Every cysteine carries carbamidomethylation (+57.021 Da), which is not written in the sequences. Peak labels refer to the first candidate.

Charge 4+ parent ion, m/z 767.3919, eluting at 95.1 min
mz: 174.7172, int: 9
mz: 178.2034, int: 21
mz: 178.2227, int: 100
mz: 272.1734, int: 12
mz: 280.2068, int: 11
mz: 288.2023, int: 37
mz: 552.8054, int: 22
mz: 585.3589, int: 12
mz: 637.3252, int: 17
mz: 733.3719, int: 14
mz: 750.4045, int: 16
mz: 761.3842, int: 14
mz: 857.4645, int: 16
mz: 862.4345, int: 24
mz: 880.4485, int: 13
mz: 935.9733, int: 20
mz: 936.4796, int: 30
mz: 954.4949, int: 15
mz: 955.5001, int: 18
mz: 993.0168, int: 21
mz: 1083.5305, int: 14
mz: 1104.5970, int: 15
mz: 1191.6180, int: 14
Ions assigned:
- y2 +LR, 288.2023
- y5 +FSD, 637.3252
- y6 +L, 750.4045
- y9 +PEK, 1104.5970
- y9^2, 552.8054
- y13^2, 862.4345
- y14^2 +F, 935.9733
- b10, 954.4949
- b11 +E, 1083.5305
- b10-H2O, 936.4796
Likeliest peptide: AGSLKDPDVAELFFK(+114.04)DDPEKLFSDLR
Assignment confidence: 0.90
Also possible: none close
Modifications: a diglycine remnant of ubiquitin on K15
Calculated monoisotopic mass: 3065.5346 Da
Precursor error: +1.3 ppm
Protein: Serine/threonine-protein kinase TAO2 (TAOK2, Q9UL54)
Location: 7-32
Stretches of unproven order: A1-A10, F14-D17, P18-K20, F22-D24, L25-R26

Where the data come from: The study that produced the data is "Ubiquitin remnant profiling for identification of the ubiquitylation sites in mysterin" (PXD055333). The material is from Homo sapiens. Sample details: strain: HEK293T; material: cells; genotype: mysterin wild type overexpression; extract: K-ε-GG ubiquitin remnant peptide enrichment. Digest: trypsin. Instrument: Orbitrap Fusion Lumos; fragmentation: HCD.